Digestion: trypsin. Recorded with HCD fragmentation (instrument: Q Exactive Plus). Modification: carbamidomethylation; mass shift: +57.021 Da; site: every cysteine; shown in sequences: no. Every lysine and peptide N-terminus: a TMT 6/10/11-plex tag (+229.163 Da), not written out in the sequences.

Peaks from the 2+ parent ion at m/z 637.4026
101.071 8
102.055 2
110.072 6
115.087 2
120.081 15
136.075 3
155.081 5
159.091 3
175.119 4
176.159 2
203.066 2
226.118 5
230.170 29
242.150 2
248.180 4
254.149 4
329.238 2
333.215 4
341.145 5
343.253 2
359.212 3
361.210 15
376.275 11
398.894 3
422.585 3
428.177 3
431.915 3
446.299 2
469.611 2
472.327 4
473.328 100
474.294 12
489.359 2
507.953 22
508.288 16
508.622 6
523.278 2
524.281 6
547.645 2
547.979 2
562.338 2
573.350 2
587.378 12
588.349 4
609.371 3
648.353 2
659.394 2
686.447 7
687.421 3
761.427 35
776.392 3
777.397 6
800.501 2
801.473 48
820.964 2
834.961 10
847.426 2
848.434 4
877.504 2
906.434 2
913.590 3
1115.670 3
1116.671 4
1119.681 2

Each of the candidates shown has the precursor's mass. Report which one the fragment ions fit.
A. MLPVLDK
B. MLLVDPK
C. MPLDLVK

Selected: B, MLLVDPK.

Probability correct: 99%
What each peak is:
230.170	cleaved tag
333.215	a1
361.210	b1
376.275	y1
446.299	a2
473.328	y2
474.294	b2
587.378	b3
588.349	y3
686.447	b4
687.421	y4
800.501	y5
801.473	b5
913.590	y6